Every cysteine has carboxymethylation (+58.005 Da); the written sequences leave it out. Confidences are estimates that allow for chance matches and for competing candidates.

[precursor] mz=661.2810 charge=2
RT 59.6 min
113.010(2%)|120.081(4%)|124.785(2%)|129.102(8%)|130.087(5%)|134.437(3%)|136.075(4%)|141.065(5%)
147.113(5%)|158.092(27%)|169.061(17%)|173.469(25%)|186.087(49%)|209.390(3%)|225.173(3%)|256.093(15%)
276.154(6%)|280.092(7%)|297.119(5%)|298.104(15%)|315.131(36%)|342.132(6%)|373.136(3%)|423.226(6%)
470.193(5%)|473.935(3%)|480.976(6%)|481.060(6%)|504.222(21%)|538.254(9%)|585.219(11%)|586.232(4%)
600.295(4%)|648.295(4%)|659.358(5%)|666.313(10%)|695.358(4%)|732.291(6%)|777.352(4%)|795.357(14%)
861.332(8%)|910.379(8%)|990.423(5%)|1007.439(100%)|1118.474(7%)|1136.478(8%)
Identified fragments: 147.113 y1, 276.154 y2, 423.226 y3, 538.254 y4, 666.313 y5, 795.357 y6, 910.379 y7, 1007.439 y8, 504.222 y8(2+), 1136.478 y9, 186.087 b2, 315.131 b3, 129.102 y1-H2O, 130.087 y1-NH3, 648.295 y5-H2O, 777.352 y6-H2O, 1118.474 y9-H2O, 169.061 b2-NH3, 297.119 b3-H2O, 298.104 b3-NH3, 158.092 a2, 342.132 EPD internal, 373.136 DEQ internal, 470.193 PDEQ internal, 585.219 PDEQD internal, 732.291 PDEQDF internal, 120.081 immonium F
Best match: NAEPDEQDFEK, probability 0.99
Modifications: none | Formula: C55H80N14O24 | Monoisotopic mass: 1320.5470 Da | Precursor error: +0.3 ppm | Explained intensity: 77% | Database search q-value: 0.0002 | From protein: Elongin-A (ELOA, Q14241) | Residues: 81-91 | Observed mass: 1320.547 Da

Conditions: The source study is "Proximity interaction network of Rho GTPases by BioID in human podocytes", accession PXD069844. The biological source of the sample is Homo sapiens. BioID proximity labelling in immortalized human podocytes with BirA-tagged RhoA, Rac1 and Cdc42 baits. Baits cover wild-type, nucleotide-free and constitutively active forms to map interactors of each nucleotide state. The proteins had been digested by trypsin. The measurements were made on Orbitrap Fusion.